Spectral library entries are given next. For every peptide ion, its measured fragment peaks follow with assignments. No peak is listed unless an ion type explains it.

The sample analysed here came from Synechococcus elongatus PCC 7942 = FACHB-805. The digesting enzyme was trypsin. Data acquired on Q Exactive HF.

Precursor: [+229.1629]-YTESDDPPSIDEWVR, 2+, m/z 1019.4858
(112.0874 4) immonium R-NH3, (136.0759 7) immonium Y, (158.0926 6) y1-NH3
(159.0918 15) immonium W, (175.1192 37) y1, (185.0925 3) int(PS)
(230.1704 87) intact tag, (257.1607 5) y2-NH3, (274.1875 3) y2
(282.1451 4) int(PPS), (365.2388 17) a1, (393.2338 24) b1
(395.2281 3) int(PPSI), (413.2032 5) int(PSID), (460.2666 13) y3
(466.2871 4) a2, (494.2814 9) b2, (510.2563 10) int(PPSID)
(589.3096 38) y4, (595.3297 6) a3, (623.3242 13) b3
(639.2988 5) int(PPSIDE), (710.3549 5) b4, (825.3826 24) b5
(904.4518 4) y7, (922.3984 6) b6-H2O, (940.4101 76) b6
(1001.5054 4) y8, (1080.5474 8) y9-H2O, (1081.5415 10) y9-NH3
(1098.5585 100) y9
Estimated confidence: firm

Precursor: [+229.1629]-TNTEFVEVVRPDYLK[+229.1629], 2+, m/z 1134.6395
(112.0874 5) immonium R-NH3, (120.0810 5) immonium F, (136.0757 7) immonium Y
(230.1704 100) intact tag, (303.2229 14) a1, (331.2179 20) b1
(376.2758 32) y1, (445.2609 9) b2, (489.3597 6) y2
(518.3137 5) a3, (546.3092 6) b3, (647.3562 5) a4
(652.4238 19) y3, (675.3513 17) b4, (808.9286 11) b12++
(809.4297 22) b12++ iso1, (822.4196 12) b5, (864.5035 12) y5
(921.4882 7) b6, (1050.5314 10) b7, (1126.1313 13) precursor-NH3++
(1149.5996 5) b8, (1218.7445 4) y8, (1616.8477 8) b12
(1617.8514 11) b12 iso1
Estimated confidence: firm

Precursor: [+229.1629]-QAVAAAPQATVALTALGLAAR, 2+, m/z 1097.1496
(158.0926 9) y1-NH3, (175.1192 46) y1, (226.1188 18) int(PQ)
(230.1704 98) intact tag, (242.1501 9) int(AVA), (297.1559 16) int(APQ)
(330.2340 29) a1, (358.2289 80) b1, (398.2033 5) int(PQAT)
(401.2711 20) a2, (429.2661 100) b2, (487.2989 9) y5
(500.3396 20) a3, (528.3346 80) b3, (571.3766 6) a4
(599.3715 90) b4, (642.4133 7) a5, (670.4088 90) b5
(713.4515 6) a6, (741.4458 63) b6, (772.4698 7) y8
(956.5892 8) y10, (1156.7053 7) y12, (1227.7430 8) y13
(1452.8545 67) y15, (1453.8573 75) y15 iso1, (1523.8922 21) y16
(1524.8948 25) y16 iso1, (1594.9308 16) y17, (1595.9312 22) y17 iso1
(1665.9670 21) y18, (1666.9696 30) y18 iso1, (1765.0344 7) y19
(1766.0386 12) y19 iso1, (1836.0756 8) y20, (1837.0753 14) y20 iso1
Estimated confidence: firm

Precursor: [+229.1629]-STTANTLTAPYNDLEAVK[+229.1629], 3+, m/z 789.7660
(136.0758 15) immonium Y, (230.1704 44) intact tag, (300.1554 15) int(EAV)
(375.1664 19) int(PYN), (376.2758 100) y1, (418.2500 13) b2
(475.3444 56) y2, (490.1933 55) int(PYND), (519.2984 30) b3
(546.3815 72) y3, (590.3349 46) b4, (675.4241 49) y4
(704.3776 77) b5, (787.4144 22) b6-H2O, (805.4256 73) b6
(903.5368 14) y6, (918.5095 30) b7, (1001.5471 22) b8-H2O
(1017.5768 17) y7, (1019.5568 28) b8, (1072.5839 17) b9-H2O
(1090.5947 15) b9, (1277.6942 22) y9
Estimated confidence: firm

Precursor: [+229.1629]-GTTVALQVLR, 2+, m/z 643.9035
(112.0874 11) immonium R-NH3, (157.1085 5) y1-H2O, (158.0925 22) y1-NH3
(175.1191 88) y1, (230.1703 100) intact tag, (271.1763 11) y2-NH3
(287.1916 6) b1, (288.2033 6) y2, (489.2872 8) b3
(588.3555 15) b4, (659.3928 37) b5, (772.4771 16) b6
(900.5342 17) b7
Estimated confidence: firm